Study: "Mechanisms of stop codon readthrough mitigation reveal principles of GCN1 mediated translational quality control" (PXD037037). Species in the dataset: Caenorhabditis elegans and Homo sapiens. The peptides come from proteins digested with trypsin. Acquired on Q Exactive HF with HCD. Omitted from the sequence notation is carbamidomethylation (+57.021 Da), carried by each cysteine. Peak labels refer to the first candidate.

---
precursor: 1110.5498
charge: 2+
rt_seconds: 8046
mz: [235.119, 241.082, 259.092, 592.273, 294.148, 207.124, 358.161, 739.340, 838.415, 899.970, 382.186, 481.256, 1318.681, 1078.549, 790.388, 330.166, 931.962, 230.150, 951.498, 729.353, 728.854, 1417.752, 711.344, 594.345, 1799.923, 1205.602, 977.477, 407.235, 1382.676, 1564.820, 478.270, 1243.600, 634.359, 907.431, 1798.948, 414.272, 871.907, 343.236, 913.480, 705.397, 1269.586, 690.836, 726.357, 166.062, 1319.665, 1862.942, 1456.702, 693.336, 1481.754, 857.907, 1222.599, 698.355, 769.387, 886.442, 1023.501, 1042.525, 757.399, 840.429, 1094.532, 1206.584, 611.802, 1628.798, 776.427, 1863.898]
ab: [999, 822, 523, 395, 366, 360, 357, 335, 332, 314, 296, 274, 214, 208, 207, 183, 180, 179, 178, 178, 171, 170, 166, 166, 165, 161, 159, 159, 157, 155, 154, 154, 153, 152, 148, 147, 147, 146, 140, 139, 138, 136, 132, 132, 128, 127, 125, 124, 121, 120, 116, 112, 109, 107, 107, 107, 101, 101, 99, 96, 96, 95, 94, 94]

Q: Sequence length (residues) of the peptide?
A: Residues: 19.

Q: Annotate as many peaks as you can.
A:
207.12,int. PH-CO
230.15,y2-CH4SO
235.12,int. PH
241.08,b2-H2O
259.09,b2
294.15,y2
330.17,a3
343.24,y3-CH4SO
358.16,b3
382.19,int. PHF
407.24,y3
414.27,y4-CH4SO
478.27,y4
481.26,int. VPHF
592.27,b5
634.36,y6-CH4SO
690.84,b11++
698.36,y6
705.40,y7-CH4SO
711.34,a6
726.36,b12++
739.34,b6
757.40,int. PHFVLY
769.39,y7
776.43,y8-CH4SO
790.39,b14++
838.42,b7
840.43,y8
871.91,b15++
899.97,y16-CH4SO++
907.43,b16++
931.96,y16++
951.50,b8
977.48,y9
1042.53,y10-CH4SO
1078.55,precursor-CH4SO++
1205.60,y11-CH4SO
1243.60,b10
1269.59,y11
1318.68,y12-CH4SO
1382.68,y12
1417.75,y13-CH4SO
1481.75,y13
1564.82,y14-CH4SO
1628.80,y14
1862.94,y16

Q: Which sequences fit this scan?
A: [+42.0106]-SEVPHFVLYEHAAGYALM[+15.9949]K
Estimated probability: 99%